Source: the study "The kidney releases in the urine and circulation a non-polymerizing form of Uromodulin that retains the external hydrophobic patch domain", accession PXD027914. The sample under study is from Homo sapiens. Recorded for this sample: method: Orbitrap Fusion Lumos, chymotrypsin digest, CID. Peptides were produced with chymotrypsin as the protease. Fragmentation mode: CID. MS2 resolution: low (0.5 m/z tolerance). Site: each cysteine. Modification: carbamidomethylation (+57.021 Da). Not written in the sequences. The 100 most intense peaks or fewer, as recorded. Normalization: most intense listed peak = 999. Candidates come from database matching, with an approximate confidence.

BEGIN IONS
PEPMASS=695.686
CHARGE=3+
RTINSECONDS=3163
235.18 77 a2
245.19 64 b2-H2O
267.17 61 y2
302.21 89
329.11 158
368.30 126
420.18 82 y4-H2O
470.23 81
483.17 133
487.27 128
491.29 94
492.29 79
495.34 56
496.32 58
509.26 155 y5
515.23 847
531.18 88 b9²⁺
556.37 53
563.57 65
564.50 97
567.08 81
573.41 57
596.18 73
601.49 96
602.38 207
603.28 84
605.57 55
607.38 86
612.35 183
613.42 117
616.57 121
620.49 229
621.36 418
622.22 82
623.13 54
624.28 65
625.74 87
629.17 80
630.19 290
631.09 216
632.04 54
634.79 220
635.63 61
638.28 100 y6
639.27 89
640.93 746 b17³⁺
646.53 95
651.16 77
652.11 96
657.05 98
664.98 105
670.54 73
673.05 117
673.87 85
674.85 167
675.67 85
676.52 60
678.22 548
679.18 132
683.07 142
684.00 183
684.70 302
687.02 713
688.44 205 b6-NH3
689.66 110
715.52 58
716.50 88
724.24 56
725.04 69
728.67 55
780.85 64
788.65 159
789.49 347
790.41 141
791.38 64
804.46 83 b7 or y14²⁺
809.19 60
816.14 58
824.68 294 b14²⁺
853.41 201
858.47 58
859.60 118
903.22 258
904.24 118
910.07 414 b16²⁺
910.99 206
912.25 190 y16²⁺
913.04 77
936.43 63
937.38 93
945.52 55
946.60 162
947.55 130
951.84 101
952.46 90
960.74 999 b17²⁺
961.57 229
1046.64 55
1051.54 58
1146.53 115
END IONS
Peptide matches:
1. VYSKLNVQKSNWEAGNTF	99%
Modifications: none; Formula: C94H141N25O29; Monoisotopic mass: 2084.0327 Da; Intensity explained: 23%; Order taken from the database: V1-Y2, S3-K9, S10-W12, G15-N16